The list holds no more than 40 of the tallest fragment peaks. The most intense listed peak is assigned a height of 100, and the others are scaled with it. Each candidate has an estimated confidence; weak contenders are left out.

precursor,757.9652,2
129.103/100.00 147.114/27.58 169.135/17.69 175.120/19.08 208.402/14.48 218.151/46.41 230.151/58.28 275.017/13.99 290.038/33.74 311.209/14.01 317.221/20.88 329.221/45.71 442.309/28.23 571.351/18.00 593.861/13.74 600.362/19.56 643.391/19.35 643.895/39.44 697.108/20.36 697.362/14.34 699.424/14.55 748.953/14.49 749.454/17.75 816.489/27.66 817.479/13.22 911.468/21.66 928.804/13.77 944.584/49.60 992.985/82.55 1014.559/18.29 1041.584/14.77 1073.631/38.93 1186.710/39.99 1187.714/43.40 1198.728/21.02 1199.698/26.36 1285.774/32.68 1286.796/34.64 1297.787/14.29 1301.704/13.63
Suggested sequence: TKVLEKDVTLAVAK (high, 99%)
Formula: C68H123N17O21; Theoretical neutral mass: 1513.9079 Da; Mass error: +5.2 ppm; Matched intensity: 61%; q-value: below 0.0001; From protein: N-acetylmuramoyl-L-alanine amidase (DEACI_0841, A0A8S0W6V9); Residues: 63-76; Taxon: Acididesulfobacillus acetoxydans; Order not fixed by the main ion series: T1-K2, D7-A11
Assignments: y(1)-H2O = 129.103; y(1) = 147.114; y(2) = 218.151; b(2) = 230.151; b(3)-H2O = 311.209; y(3) = 317.221; b(3) = 329.221; b(4) = 442.309; b(5) = 571.351; y(11)^2+ = 593.861; y(12)^2+ = 643.391; prec-H2O^2+ = 748.953; prec-NH3^2+ = 749.454; y(8) = 816.489; y(9) = 944.584; y(10) = 1073.631; y(11) = 1186.710; y(11) isotope = 1187.714; b(11) = 1198.728; y(12) = 1285.774; b(12) = 1297.787

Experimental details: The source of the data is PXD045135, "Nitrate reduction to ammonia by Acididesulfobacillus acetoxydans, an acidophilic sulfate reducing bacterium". The biological source of the sample is Acididesulfobacillus acetoxydans. Recorded for this sample: strain: DSM 29876; material: cells; medium: anoxic basal medium with glycerol and yeast extract; time: mid-exponential phase; treatment: sulfate as electron acceptor (20 mM sulfate). Proteins were proteolysed with trypsin. Data were collected with HCD fragmentation on Orbitrap Exploris 480.